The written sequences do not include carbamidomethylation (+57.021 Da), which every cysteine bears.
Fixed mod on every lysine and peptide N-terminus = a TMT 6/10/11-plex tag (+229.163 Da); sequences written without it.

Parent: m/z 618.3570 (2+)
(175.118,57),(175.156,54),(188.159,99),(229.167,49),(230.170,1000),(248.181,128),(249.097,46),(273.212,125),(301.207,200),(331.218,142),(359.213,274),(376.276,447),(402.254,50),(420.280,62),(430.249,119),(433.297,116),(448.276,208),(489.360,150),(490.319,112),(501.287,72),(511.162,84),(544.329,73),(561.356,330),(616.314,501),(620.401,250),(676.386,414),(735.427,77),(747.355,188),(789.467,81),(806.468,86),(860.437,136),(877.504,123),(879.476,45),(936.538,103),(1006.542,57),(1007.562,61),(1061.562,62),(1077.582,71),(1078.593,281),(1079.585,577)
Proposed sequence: EAADMLK (confidence 0.99)
Molecular formula: C48[13C]8H96N10[15N]2O16S
Precursor error: -0.2 ppm
Share of listed intensity explained: 51%
Cleavages seen: 6 of 6
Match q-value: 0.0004
Species: Homo sapiens
Residues whose order the peaks leave open: none
Ions assigned: 376.276 is y1 | 489.360 is y2 | 620.401 is y3 | 735.427 is y4 | 806.468 is y5 | 877.504 is y6 | 359.213 is b1 | 430.249 is b2 | 501.287 is b3 | 616.314 is b4 | 747.355 is b5 | 860.437 is b6 | 331.218 is a1 | 402.254 is a2 | 230.170 is whole tag
Likely interfering peptide: AFIDQGK, 2+, precursor 618.87. Ions: 433.297 is y2 | 448.276 is b2 | 561.356 is b3 | 676.386 is b4 | 789.467 is y5 | 936.538 is y6

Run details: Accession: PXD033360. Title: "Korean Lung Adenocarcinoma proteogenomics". Organism(s): Homo sapiens. Experimental condition: material: lung tissue; clinical group: never-smoker lung adenocarcinoma without EGFR or ALK alteration; extract: tryptic peptides, high-pH reversed-phase fraction, global proteome; fraction: 8. Enzymatic digestion was performed using trypsin. Recorded with HCD fragmentation (instrument: Q Exactive).